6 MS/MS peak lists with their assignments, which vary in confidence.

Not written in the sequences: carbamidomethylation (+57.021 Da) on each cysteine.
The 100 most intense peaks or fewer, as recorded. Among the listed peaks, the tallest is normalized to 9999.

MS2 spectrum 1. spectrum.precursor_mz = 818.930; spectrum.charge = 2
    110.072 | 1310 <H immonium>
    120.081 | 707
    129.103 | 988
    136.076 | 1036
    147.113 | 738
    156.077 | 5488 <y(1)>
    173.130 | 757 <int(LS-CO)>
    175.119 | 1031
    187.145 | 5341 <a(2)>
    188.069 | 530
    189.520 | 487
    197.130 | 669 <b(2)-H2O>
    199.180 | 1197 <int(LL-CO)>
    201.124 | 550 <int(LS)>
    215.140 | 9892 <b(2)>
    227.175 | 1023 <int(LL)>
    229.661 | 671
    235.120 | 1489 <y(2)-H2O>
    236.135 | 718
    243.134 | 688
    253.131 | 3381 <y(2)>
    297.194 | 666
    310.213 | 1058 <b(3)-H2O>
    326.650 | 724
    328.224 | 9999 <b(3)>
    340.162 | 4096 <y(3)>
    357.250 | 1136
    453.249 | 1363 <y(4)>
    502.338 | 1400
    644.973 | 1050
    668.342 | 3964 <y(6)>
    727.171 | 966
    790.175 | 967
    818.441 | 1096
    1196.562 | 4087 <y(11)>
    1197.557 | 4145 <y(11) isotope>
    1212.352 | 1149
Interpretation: TLLLGDN[+0.9840]QLSQLSPH - 65%; or TLLLGDNQ[+0.9840]LSQLSPH - 30%
From protein: Volume-regulated anion channel subunit LRRC8E (LRRC8E, Q6NSJ5)
Protein positions: 726-740
Protein's organism: Homo sapiens

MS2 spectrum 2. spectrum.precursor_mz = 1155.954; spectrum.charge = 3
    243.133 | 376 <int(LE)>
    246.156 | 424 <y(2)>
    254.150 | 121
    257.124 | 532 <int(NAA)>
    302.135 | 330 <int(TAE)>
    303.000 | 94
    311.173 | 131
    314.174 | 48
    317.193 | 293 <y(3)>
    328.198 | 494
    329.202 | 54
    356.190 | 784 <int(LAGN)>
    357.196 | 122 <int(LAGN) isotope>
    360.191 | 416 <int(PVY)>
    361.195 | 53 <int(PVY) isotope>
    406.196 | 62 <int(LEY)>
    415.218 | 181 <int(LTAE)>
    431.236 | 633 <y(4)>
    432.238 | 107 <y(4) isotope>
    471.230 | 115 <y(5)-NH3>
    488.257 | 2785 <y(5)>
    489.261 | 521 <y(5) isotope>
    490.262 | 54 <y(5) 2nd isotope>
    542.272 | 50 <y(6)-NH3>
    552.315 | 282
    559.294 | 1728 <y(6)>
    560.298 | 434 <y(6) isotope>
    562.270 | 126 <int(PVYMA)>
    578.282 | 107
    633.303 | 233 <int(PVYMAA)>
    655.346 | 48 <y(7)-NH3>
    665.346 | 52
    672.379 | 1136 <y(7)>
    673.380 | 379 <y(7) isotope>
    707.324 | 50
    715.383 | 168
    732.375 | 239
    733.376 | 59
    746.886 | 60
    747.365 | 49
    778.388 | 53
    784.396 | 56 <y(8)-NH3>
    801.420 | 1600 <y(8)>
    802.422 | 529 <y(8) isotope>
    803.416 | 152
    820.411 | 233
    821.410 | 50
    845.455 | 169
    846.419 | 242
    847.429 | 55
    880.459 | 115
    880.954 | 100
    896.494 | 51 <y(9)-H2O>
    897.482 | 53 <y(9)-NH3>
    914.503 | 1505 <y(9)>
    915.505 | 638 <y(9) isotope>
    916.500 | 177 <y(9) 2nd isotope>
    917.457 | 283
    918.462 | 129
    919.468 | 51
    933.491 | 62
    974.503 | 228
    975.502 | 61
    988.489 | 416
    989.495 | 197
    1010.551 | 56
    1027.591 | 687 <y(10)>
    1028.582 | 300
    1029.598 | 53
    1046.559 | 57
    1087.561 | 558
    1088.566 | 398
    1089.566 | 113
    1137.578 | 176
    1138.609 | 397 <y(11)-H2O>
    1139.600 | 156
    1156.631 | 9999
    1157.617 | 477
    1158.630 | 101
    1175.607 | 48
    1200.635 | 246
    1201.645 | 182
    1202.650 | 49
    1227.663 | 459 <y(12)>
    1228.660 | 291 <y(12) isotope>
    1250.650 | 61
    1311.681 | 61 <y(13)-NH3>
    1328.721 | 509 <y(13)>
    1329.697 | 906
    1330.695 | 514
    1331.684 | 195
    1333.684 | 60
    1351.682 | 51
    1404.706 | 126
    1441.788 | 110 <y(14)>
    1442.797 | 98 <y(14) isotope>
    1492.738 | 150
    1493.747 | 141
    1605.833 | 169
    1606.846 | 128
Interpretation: [+43.0058]-KYRIGVGAPVYMAAVLEYLTAEILELAGNAAR - 85%
Bonds covered: 12 of 31
From protein: Core histone macro-H2A.1 (MACROH2A1, O75367)
Protein positions: 38-69
Protein's organism: Homo sapiens

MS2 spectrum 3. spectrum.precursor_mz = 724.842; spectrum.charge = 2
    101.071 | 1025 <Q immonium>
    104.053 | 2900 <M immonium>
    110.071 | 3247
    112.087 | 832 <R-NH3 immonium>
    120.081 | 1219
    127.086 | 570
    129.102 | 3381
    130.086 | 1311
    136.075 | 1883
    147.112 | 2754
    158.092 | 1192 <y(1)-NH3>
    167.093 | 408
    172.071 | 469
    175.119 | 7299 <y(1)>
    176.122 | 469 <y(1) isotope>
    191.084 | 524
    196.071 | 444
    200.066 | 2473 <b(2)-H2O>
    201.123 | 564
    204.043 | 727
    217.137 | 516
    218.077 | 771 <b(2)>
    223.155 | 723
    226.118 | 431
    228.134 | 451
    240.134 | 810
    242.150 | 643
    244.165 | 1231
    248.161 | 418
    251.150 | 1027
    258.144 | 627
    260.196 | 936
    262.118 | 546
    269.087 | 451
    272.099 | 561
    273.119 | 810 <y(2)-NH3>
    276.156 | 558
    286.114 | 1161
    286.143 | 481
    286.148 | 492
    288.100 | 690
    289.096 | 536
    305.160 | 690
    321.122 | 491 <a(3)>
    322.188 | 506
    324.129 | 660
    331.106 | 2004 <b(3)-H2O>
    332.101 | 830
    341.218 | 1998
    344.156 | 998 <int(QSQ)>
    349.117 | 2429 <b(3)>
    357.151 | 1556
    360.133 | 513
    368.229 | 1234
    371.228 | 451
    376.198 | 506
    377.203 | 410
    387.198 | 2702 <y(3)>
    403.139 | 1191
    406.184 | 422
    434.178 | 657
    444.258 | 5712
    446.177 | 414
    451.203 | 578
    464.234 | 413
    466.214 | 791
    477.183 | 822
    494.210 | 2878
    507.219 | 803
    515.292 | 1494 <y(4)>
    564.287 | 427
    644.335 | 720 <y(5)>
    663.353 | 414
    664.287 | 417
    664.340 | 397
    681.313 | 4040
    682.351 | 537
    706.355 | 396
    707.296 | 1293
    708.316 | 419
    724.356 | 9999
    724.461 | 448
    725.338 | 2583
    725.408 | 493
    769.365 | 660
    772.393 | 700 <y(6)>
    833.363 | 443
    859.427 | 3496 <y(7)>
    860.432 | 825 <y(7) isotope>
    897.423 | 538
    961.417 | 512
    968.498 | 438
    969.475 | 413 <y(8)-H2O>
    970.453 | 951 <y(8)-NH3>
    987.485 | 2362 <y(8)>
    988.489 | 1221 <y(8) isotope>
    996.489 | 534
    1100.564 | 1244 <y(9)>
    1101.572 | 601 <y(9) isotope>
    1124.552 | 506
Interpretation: [+43.0058]-SSMIQSQEKPDR - 99%
Bonds covered: 9 of 11
From protein: Aspartate--tRNA ligase, cytoplasmic (DARS1, P14868)
Protein positions: 32-43
Protein's organism: Homo sapiens

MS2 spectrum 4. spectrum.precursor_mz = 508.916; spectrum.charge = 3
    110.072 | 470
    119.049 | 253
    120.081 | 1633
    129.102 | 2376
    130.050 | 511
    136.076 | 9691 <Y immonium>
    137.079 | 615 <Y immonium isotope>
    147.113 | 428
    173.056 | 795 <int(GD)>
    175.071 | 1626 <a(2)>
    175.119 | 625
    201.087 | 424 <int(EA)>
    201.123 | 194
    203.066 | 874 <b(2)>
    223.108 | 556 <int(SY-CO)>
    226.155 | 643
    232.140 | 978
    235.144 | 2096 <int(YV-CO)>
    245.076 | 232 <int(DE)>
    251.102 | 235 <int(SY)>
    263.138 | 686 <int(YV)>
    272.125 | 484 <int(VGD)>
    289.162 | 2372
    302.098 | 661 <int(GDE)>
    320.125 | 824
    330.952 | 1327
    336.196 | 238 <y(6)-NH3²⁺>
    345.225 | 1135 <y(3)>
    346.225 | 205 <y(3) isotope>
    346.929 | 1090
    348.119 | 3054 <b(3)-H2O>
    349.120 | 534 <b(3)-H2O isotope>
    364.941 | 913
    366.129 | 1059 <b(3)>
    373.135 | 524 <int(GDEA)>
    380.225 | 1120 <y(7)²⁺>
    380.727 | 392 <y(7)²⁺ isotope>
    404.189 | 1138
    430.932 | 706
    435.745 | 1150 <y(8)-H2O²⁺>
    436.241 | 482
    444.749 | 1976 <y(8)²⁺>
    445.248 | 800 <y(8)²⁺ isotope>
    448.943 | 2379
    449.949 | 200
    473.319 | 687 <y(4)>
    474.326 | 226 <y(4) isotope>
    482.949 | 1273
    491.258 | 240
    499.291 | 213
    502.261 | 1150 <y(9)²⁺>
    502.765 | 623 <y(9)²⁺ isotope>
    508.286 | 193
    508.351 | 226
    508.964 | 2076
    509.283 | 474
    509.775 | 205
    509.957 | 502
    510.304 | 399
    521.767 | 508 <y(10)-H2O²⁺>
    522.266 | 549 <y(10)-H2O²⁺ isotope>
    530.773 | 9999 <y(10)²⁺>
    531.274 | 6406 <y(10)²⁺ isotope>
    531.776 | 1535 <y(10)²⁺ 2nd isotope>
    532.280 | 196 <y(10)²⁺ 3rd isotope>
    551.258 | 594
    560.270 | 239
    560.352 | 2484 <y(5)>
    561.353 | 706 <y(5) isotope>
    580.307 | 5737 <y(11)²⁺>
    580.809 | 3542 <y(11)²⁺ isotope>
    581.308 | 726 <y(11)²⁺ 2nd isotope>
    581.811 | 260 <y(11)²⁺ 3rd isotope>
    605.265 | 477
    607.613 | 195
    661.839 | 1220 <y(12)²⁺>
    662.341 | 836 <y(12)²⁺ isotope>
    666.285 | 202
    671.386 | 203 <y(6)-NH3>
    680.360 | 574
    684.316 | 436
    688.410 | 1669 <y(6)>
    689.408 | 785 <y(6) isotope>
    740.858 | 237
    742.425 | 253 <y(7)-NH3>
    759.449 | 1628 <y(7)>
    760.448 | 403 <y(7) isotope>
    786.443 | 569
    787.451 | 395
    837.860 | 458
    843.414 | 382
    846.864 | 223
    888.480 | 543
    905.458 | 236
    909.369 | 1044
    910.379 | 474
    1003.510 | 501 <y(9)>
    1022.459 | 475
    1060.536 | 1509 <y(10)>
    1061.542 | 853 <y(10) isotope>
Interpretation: DSYVGDEAQSKRGI - 99%
Bonds covered: 10 of 13

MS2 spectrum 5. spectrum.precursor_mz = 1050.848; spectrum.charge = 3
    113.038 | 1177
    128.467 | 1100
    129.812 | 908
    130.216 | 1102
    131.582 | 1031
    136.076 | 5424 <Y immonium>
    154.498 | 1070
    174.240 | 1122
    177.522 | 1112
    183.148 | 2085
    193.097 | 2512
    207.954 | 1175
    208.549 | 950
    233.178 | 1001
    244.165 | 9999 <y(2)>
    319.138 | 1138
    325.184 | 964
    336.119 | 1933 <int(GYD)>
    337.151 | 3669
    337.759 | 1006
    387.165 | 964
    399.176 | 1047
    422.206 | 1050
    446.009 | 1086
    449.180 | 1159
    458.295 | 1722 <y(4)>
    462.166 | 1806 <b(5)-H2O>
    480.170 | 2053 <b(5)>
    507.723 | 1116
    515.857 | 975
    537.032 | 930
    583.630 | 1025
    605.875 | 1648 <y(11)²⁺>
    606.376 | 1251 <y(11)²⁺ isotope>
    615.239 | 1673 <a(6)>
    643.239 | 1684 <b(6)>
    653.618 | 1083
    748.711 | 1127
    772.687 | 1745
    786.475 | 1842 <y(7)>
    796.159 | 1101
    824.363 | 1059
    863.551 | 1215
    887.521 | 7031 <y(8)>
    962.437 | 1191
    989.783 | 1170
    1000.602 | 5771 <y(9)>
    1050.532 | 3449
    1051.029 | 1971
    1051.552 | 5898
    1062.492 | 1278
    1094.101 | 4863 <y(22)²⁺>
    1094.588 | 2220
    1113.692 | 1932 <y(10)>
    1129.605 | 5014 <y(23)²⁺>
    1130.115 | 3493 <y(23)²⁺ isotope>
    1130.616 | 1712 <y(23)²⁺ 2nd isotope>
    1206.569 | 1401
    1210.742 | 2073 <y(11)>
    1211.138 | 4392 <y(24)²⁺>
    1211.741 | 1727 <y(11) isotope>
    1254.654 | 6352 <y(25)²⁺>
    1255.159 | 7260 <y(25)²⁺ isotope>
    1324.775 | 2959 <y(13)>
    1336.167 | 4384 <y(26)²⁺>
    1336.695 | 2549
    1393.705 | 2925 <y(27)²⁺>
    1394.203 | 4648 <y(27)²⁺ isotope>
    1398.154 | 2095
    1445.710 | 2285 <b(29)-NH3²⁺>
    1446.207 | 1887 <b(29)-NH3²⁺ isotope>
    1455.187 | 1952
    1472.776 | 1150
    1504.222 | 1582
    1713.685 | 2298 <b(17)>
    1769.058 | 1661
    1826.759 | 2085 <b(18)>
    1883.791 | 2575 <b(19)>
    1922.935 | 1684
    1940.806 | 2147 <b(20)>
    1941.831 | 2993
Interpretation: GSGYDYSYAGGRGSYGDLGGPIITTQVTIPK - 99%
Bonds covered: 16 of 30
From protein: Heterogeneous nuclear ribonucleoprotein K (HNRNPK, P61978)
Protein positions: 366-396
Protein's organism: Homo sapiens

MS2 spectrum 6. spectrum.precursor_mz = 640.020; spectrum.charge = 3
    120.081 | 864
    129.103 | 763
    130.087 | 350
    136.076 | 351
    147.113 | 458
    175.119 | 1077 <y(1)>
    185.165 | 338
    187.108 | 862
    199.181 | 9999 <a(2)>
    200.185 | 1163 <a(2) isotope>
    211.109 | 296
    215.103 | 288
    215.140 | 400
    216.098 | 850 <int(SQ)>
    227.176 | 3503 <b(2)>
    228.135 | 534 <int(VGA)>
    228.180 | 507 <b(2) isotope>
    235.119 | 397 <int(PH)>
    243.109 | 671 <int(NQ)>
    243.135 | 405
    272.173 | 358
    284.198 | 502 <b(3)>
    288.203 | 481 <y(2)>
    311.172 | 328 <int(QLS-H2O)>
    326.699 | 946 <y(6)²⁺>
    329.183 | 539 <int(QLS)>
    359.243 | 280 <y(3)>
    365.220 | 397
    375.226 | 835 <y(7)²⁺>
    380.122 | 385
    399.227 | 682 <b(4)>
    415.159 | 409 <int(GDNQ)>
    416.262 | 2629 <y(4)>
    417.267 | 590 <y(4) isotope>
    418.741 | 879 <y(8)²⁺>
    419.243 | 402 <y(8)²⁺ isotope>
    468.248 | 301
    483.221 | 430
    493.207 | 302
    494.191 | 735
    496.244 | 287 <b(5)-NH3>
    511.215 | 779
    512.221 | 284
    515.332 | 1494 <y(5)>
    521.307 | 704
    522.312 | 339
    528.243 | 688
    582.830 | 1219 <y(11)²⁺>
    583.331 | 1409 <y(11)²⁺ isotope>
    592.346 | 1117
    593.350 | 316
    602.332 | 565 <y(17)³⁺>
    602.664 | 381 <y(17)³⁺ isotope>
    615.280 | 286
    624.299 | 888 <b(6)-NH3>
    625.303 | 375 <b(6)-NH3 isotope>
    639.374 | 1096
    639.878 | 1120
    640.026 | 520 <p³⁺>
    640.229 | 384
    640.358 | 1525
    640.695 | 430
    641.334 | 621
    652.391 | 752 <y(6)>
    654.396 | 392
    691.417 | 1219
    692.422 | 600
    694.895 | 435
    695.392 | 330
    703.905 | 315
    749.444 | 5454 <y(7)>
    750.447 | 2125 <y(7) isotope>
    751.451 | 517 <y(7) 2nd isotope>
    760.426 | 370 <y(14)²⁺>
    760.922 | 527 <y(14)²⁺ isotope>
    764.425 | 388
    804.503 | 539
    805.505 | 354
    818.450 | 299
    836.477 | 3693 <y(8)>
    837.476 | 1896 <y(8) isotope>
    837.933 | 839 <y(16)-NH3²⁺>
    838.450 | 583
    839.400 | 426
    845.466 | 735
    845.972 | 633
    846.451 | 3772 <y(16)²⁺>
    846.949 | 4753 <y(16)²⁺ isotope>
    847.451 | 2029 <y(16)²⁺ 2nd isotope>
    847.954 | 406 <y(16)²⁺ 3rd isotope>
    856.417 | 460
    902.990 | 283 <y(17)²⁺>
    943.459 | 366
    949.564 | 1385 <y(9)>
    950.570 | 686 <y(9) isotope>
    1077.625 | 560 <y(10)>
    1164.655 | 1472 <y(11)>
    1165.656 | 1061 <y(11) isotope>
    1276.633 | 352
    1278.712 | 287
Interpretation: LLGDNQLSQLSPHVGALR - 99%
Bonds covered: 15 of 17
From protein: Volume-regulated anion channel subunit LRRC8E (LRRC8E, Q6NSJ5)
Protein positions: 728-745
Protein's organism: Homo sapiens

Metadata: Source species: Homo sapiens. Fragmentation method: HCD.